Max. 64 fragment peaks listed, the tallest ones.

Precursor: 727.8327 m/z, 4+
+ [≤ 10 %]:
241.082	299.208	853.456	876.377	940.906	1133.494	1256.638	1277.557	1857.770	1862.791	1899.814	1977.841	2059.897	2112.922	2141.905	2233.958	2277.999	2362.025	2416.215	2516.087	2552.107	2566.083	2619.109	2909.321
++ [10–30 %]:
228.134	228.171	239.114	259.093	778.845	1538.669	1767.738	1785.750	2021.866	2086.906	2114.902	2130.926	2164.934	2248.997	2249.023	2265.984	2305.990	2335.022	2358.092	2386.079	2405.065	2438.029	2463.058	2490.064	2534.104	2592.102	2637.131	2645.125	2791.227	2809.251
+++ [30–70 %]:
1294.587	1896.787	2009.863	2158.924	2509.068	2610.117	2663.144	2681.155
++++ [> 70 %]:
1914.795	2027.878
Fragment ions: 1256.638 -> y10 | 778.845 -> y12 2+ | 1857.770 -> y15 | 1914.795 -> y16 | 2027.878 -> y17 | 2164.934 -> y18 | 2265.984 -> y19 | 1133.494 -> y19 2+ | 2438.029 -> y21 | 2509.068 -> y22 | 2610.117 -> y23 | 2681.155 -> y24 | 2809.251 -> y25 | 228.171 -> b2 | 299.208 -> b3 | 2249.023 -> b21 | 2386.079 -> b22 | 259.093 -> y2-H2O | 1538.669 -> y12-H2O | 1896.787 -> y16-H2O | 2009.863 -> y17-H2O | 2592.102 -> y23-H2O | 2663.144 -> y24-H2O | 2791.227 -> y25-H2O | 2358.092 -> a22 | 228.134 -> int(LGG) | 239.114 -> int(TH)
Match: VKATAGDTHLGGEDFDNRLVNHFVEE with a calcium ion in place of two protons (+37.947 Da) (unlocalised)
Certainty: 0.90
From protein: Heat shock 70 kDa protein 1A (HSPA1A, P0DMV8)
Protein positions: 219-244

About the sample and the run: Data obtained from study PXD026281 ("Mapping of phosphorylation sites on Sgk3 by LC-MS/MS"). Sample species: Homo sapiens. Sample conditions: strain: HEK 293T cells (expression host); material: purified recombinant Sgk3 protein; extract: GluC digest. Peptides were generated by digestion with Glu-C. Tandem mass spectra were obtained on Q Exactive. Fragment m/z values are singly charged equivalents where a charge could be assigned, and as recorded otherwise.